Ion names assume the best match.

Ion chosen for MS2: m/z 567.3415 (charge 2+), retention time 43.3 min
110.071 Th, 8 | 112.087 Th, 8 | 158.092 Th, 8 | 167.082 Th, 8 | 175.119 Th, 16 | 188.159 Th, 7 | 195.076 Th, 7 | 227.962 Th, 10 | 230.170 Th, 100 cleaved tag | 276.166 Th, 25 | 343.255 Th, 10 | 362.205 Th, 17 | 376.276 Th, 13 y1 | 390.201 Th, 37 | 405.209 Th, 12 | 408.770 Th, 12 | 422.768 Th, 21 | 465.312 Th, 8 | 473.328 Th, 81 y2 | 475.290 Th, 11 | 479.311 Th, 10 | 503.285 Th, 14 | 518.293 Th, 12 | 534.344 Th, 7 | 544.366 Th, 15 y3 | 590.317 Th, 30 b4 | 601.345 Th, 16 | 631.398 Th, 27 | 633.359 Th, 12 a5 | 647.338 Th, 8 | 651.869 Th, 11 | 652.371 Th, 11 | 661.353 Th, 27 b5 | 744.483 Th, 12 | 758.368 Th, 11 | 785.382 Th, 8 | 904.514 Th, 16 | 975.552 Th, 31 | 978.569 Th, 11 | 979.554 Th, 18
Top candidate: (tmt)-MSAAAPK(tmt) (medium)
Measured neutral mass: 1132.668 Da

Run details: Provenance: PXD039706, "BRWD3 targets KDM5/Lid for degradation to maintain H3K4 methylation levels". Taxon: Drosophila melanogaster. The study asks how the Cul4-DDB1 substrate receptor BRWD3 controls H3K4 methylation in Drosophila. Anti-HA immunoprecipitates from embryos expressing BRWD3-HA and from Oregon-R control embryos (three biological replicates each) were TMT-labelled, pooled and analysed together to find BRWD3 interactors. Conditions of this sample: material: embryos; time: 18-24 h after egg laying; extract: anti-HA immunoprecipitation; mixed conditions: BRWD3-HA IP and Oregon-R control IP, 3 replicates each. Enzymatic digestion was performed using trypsin. Fragment spectra were generated by HCD and measured on Orbitrap Fusion.